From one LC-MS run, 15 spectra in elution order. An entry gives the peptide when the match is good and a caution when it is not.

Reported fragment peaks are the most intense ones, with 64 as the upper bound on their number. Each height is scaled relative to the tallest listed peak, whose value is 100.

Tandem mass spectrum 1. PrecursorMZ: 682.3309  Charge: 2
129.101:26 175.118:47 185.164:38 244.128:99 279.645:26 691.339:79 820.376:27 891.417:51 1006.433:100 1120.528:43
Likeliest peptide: SGVIDAESGESVGR via the M+1 peak, 90%
Peaks accounted for: 175.118 -> y1 | 244.128 -> b3 | 691.339 -> y7 | 820.376 -> y8 | 891.417 -> y9 | 1006.433 -> y10

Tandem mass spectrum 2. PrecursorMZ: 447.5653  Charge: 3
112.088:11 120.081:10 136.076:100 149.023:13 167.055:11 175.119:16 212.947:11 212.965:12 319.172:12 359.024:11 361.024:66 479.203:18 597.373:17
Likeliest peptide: RLVIDTYC(cam)GSR via the M+1 peak, 90%
Peaks accounted for: 112.088 -> imm R-NH3 | 136.076 -> imm Y | 175.119 -> y1 | 319.172 -> y3 | 479.203 -> y4 | 597.373 -> b5

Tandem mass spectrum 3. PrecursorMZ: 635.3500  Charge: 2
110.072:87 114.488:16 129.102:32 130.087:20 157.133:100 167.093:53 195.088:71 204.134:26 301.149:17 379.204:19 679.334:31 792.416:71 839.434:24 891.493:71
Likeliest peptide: AIGHVLPELNGK plus a sodium ion in place of a proton (+21.982 Da), site not determined, 40%
Peaks accounted for: 110.072 -> imm H | 129.102 -> y1-H2O | 130.087 -> y1-NH3 | 157.133 -> a2 | 167.093 -> int. GH-CO | 195.088 -> int. GH | 204.134 -> y2 | 301.149 -> y3-NH3 | 379.204 -> b4 | 679.334 -> y6 | 792.416 -> y7 | 839.434 -> b8 | 891.493 -> y8

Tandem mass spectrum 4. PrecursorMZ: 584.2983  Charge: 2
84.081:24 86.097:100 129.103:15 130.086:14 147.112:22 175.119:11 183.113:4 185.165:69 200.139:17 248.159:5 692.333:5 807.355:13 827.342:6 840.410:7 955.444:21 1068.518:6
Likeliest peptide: VIDGAVDDLTK with a sodium ion in place of a proton (+21.982 Da); the site is not settled, 90%
Peaks accounted for: 84.081 -> imm K-NH3 | 86.097 -> imm L/I | 129.103 -> y1-H2O | 130.086 -> y1-NH3 | 147.112 -> y1 | 185.165 -> a2 | 248.159 -> y2 | 692.333 -> b7 | 807.355 -> b8 | 840.410 -> y8 | 955.444 -> y9 | 1068.518 -> y10

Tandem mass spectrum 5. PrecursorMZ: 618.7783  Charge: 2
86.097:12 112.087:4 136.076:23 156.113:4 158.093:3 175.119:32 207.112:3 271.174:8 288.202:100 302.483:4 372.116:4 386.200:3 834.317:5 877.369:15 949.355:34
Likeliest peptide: YADYVAEDIR and a sodium ion in place of a proton (+21.982 Da), position not fixed by the fragments, 40%
Peaks accounted for: 86.097 -> imm L/I | 112.087 -> imm R-NH3 | 136.076 -> imm Y | 158.093 -> y1-NH3 | 175.119 -> y1 | 207.112 -> a2 | 271.174 -> y2-NH3 | 288.202 -> y2 | 372.116 -> b3 | 386.200 -> y3-NH3 | 949.355 -> b8

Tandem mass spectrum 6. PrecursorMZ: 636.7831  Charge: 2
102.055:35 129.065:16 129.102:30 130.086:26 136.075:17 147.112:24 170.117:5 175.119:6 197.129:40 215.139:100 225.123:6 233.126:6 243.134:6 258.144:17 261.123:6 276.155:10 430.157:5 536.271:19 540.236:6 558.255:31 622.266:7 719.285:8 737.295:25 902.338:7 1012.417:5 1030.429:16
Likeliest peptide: EIELDDPYEK, carrying a sodium ion in place of a proton (+21.982 Da) at an undetermined site, 90%
Peaks accounted for: 102.055 -> a1 | 129.102 -> y1-H2O | 130.086 -> y1-NH3 | 136.075 -> imm Y | 147.112 -> y1 | 215.139 -> a2 | 225.123 -> b2-H2O | 233.126 -> int. PY-CO | 243.134 -> b2 | 258.144 -> y2-H2O | 261.123 -> int. PY | 276.155 -> y2 | 536.271 -> y4 | 622.266 -> b5 | 719.285 -> b6-H2O | 737.295 -> b6 | 1012.417 -> y8-H2O | 1030.429 -> y8

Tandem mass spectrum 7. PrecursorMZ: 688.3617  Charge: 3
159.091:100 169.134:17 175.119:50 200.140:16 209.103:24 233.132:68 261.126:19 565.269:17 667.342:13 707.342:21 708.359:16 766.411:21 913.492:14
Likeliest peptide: HANEIAAVTNQFVNSYKR via the M+1 peak, 85%
Peaks accounted for: 175.119 -> y1 | 209.103 -> b2 | 565.269 -> b5 | 667.342 -> y5 | 707.342 -> b7 | 766.411 -> y6 | 913.492 -> y7

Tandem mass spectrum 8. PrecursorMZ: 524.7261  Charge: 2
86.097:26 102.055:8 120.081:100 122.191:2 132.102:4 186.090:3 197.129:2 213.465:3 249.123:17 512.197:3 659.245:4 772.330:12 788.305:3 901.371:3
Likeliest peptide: FESSSIDEI plus a sodium ion in place of a proton (+21.982 Da), site not determined, 70%
Peaks accounted for: 86.097 -> imm L/I | 102.055 -> imm E | 120.081 -> imm F | 132.102 -> y1 | 249.123 -> a2 | 772.330 -> y7 | 788.305 -> b7 | 901.371 -> y8

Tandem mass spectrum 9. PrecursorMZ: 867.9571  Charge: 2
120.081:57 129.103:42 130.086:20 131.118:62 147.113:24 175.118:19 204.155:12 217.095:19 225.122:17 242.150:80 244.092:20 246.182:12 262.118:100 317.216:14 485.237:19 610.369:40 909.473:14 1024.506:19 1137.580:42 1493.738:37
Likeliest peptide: LQNEILDASNGLGAAVK + a sodium ion in place of a proton (+21.982 Da) (site open), 40%
Peaks accounted for: 129.103 -> y1-H2O | 130.086 -> y1-NH3 | 147.113 -> y1 | 225.122 -> b2-NH3 | 242.150 -> b2 | 244.092 -> int. NE | 246.182 -> y2 | 317.216 -> y3 | 485.237 -> b4 | 1024.506 -> y11 | 1137.580 -> y12 | 1493.738 -> y15

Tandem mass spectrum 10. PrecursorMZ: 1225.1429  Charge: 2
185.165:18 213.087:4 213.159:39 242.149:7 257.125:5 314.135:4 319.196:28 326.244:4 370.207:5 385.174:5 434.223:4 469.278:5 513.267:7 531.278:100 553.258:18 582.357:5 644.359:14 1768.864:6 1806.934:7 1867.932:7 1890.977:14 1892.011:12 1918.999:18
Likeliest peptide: IVIQQVEAEQTTSSGLVIPDTAK with a sodium ion in place of a proton (+21.982 Da) (unlocalised), 40%
Peaks accounted for: 185.165 -> a2 | 213.087 -> int. PD | 213.159 -> b2 | 242.149 -> int. IQ | 257.125 -> int. QQ | 314.135 -> int. PDT | 319.196 -> y3 | 326.244 -> b3 | 370.207 -> int. IQQ | 385.174 -> int. PDTA | 434.223 -> y4 | 469.278 -> int. VIQQ | 513.267 -> y5-H2O | 531.278 -> y5 | 582.357 -> b5 | 644.359 -> y6 | 1768.864 -> y17 | 1867.932 -> y18 | 1918.999 -> b18

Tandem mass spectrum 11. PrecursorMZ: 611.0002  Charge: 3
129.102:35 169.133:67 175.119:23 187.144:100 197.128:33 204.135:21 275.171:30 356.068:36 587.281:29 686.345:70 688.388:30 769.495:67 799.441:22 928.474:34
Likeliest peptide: SRVDEVIELTGIGSVAGK via the M+1 peak, 90%
Peaks accounted for: 129.102 -> y1-H2O | 204.135 -> y2 | 275.171 -> y3 | 587.281 -> b5 | 686.345 -> b6 | 688.388 -> y8 | 799.441 -> b7 | 928.474 -> b8

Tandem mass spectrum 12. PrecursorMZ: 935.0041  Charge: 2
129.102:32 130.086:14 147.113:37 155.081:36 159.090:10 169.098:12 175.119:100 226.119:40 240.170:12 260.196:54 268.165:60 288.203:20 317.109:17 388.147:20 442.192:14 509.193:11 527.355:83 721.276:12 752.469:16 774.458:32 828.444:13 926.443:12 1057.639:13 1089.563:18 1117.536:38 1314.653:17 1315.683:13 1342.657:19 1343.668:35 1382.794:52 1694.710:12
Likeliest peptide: VSGGDAPDIAIVPQPGLLK plus a sodium ion in place of a proton (+21.982 Da), site not determined, 40%
Peaks accounted for: 129.102 -> y1-H2O | 130.086 -> y1-NH3 | 147.113 -> y1 | 155.081 -> int. PG | 169.098 -> b2-H2O | 226.119 -> b3-H2O | 260.196 -> y2 | 268.165 -> int. PGL | 317.109 -> int. SGGD | 527.355 -> y5 | 721.276 -> b8 | 752.469 -> y7 | 1117.536 -> b12 | 1342.657 -> b14 | 1382.794 -> y13

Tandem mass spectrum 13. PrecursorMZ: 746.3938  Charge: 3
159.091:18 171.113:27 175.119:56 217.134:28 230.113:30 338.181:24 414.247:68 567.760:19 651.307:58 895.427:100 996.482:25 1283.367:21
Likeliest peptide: GLTQITLGNTQITPFPSEYR via the M+1 peak, 90%
Peaks accounted for: 171.113 -> b2 | 175.119 -> y1 | 230.113 -> int. TQ | 338.181 -> y2 | 651.307 -> y5 | 895.427 -> y7 | 996.482 -> y8

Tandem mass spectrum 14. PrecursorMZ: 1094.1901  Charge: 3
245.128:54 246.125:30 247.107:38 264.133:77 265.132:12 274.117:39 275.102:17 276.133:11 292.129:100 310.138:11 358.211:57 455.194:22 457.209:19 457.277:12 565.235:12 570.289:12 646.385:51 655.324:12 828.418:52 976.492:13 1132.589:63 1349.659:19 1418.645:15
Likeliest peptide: QYYQFPDDLDVDRYTIDGVSQDTISAVR via the M+1 peak, 60%
Peaks accounted for: 245.128 -> int. FP | 264.133 -> a2 | 274.117 -> b2-H2O | 275.102 -> b2-NH3 | 276.133 -> int. QF | 292.129 -> b2 | 455.194 -> b3 | 565.235 -> b4-H2O | 646.385 -> y6 | 976.492 -> y9 | 1132.589 -> y11

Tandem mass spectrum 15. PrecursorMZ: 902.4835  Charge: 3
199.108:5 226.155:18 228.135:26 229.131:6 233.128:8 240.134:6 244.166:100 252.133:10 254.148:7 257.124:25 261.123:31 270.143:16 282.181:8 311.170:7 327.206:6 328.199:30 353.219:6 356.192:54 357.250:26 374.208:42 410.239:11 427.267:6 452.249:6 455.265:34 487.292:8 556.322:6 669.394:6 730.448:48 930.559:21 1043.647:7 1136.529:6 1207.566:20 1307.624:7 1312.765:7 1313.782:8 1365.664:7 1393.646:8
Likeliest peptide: GAVGAVVGTEDASAVSPTALSLPYILPK, carrying a sodium ion in place of a proton (+21.982 Da) at an undetermined site, 40%
Peaks accounted for: 199.108 -> int. PT | 226.155 -> y2-H2O | 228.135 -> b3 | 233.128 -> int. PY-CO | 244.166 -> y2 | 252.133 -> int. PTA-H2O | 261.123 -> int. PY | 270.143 -> int. PTA | 328.199 -> a5 | 356.192 -> b5 | 357.250 -> y3 | 374.208 -> int. LPY | 427.267 -> a6 | 455.265 -> b6 | 487.292 -> int. LPYI | 730.448 -> y6 | 930.559 -> y8 | 1043.647 -> y9 | 1136.529 -> b13 | 1207.566 -> b14 | 1312.765 -> y12 | 1365.664 -> a16 | 1393.646 -> b16

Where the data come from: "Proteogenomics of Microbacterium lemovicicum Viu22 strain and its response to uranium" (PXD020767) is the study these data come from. The sample derives from Microbacterium sp. LEw-1055. Sample conditions: strain: Viu22. Proteins were digested with trypsin. For these measurements the instrument was Q Exactive HF.